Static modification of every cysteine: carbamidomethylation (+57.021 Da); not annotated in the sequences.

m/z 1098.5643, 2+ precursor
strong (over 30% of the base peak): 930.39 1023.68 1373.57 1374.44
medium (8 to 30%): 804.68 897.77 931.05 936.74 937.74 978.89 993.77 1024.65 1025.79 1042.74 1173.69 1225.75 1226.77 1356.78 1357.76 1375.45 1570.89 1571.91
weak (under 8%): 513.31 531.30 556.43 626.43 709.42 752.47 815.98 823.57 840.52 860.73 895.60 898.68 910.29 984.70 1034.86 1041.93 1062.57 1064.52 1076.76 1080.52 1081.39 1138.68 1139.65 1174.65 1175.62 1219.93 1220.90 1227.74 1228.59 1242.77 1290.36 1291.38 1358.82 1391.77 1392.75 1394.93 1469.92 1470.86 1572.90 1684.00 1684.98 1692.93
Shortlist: {"LPNGMITIMSDSPSPVGPVRK": "90%"}
PTMs: none
Chemical formula: C95H162N26O29S2
Theoretical neutral mass: 2195.1442 Da
Precursor error: -13.7 ppm
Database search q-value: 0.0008
Order not shown by the fragments: L1-P2, N3-M5, S12-P13, P15-V16, G17-K21
Explained peaks:
ion	m/z
y5	556.43
y7	752.47
y10	1023.68
y11	1138.68
y12	1225.75
y13	1356.78
y14	1469.92
y15	1570.89
y16	1684.00
y19^2	993.77
b5	513.31
b6	626.43
b8	840.52
b11	1173.69
b13	1357.76
b7-18	709.42
b8-17	823.57
b12-18	1242.77
y9 or y18^2	936.74
y10 iso1	1024.65
y11 iso1	1139.65
b11 iso1	1174.65
y12 iso1	1226.77
b13 iso1	1358.82
y14 iso1	1470.86
y15 iso1	1571.91
y16 iso1	1684.98

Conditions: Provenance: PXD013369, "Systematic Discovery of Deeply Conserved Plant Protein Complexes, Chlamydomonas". Organism of origin: Chlamydomonas reinhardtii. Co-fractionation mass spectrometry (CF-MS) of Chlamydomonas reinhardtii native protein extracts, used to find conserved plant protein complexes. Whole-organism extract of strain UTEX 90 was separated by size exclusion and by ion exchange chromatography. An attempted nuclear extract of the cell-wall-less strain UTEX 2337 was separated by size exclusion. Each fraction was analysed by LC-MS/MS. The sample: run type: fraction series; strain: UTEX 2337 (cell wall-less); material: whole cells; extract: nuclear extract (CelLytic PN kit); method: size exclusion fractionation (BioSep-SEC-s4000), Orbitrap Fusion; fraction: 34. Digest: trypsin. MS2 resolution: low (0.5 m/z tolerance).